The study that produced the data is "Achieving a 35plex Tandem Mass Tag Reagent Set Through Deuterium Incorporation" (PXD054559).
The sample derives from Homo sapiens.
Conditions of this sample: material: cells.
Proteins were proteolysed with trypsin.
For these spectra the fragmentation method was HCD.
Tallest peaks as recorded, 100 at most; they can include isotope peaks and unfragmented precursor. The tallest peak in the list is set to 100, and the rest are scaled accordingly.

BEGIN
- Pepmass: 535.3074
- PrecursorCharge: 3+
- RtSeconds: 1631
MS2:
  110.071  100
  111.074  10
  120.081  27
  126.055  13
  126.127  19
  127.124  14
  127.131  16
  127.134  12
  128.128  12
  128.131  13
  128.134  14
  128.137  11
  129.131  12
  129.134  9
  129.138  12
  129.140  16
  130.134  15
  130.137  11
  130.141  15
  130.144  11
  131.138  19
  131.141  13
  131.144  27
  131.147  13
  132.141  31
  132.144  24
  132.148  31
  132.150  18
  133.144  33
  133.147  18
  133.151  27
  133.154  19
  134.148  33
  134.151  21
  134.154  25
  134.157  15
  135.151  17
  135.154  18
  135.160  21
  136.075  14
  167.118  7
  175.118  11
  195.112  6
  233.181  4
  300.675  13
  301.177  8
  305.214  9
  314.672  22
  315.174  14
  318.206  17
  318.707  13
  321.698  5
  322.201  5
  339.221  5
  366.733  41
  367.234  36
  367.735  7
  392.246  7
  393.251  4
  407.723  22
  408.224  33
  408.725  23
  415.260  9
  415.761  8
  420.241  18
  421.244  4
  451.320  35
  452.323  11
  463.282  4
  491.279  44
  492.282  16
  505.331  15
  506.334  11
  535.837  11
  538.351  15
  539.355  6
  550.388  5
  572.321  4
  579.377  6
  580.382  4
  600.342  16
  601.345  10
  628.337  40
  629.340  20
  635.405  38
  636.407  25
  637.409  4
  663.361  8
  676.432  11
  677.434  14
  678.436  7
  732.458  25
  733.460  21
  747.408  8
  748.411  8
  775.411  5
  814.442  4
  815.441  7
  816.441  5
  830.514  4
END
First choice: [TMTpro]-DAHFPPPSK[TMTpro]
ID confidence: 0.99
Elemental formula: C62[13C]14H116N14[15N]4O19; Explained intensity: 83%; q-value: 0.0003; Source protein: OCIA domain-containing protein 2 (OCIAD2, Q56VL3); Protein's organism: Homo sapiens
Matched peaks:
m/z 451.320: y(1)
m/z 538.351: y(2)
m/z 635.405: y(3)
m/z 318.206: y(3)(2+)
m/z 732.458: y(4)
m/z 366.733: y(4)(2+)
m/z 415.260: y(5)(2+)
m/z 420.241: b(1)
m/z 491.279: b(2)
m/z 628.337: b(3)
m/z 314.672: b(3)(2+)
m/z 775.411: b(4)
m/z 392.246: a(1)
m/z 463.282: a(2)
m/z 600.342: a(3)
m/z 747.408: a(4)
m/z 167.118: int. PP-28
m/z 195.112: int. PP
m/z 110.071: imm. H
m/z 120.081: imm. F
m/z 305.214: cleaved tag
m/z 126.127: tag reporter
m/z 127.124: tag reporter
m/z 127.131: tag reporter
m/z 127.134: tag reporter
m/z 128.128: tag reporter
m/z 128.131: tag reporter
m/z 128.134: tag reporter
m/z 128.137: tag reporter
m/z 129.131: tag reporter
m/z 129.134: tag reporter
m/z 129.138: tag reporter
m/z 129.140: tag reporter
m/z 130.134: tag reporter
m/z 130.137: tag reporter
m/z 130.141: tag reporter
m/z 130.144: tag reporter
m/z 131.138: tag reporter
m/z 131.141: tag reporter
m/z 131.144: tag reporter
m/z 131.147: tag reporter
m/z 132.141: tag reporter
m/z 132.144: tag reporter
m/z 132.148: tag reporter
m/z 132.150: tag reporter
m/z 133.144: tag reporter
m/z 133.147: tag reporter
m/z 133.151: tag reporter
m/z 133.154: tag reporter
m/z 134.148: tag reporter
m/z 134.151: tag reporter
m/z 134.154: tag reporter
m/z 134.157: tag reporter
m/z 135.151: tag reporter
m/z 135.154: tag reporter
m/z 135.160: tag reporter
m/z 111.074: imm. H iso1
m/z 315.174: b(3)(2+) iso1
m/z 318.707: y(3)(2+) iso1
m/z 367.234: y(4)(2+) iso1
m/z 367.735: y(4)(2+) iso2
m/z 415.761: y(5)(2+) iso1
m/z 421.244: b(1) iso1
m/z 452.323: y(1) iso1
m/z 492.282: b(2) iso1
m/z 539.355: y(2) iso1
m/z 601.345: a(3) iso1
m/z 629.340: b(3) iso1
m/z 636.407: y(3) iso1
m/z 637.409: y(3) iso2
m/z 733.460: y(4) iso1
m/z 748.411: a(4) iso1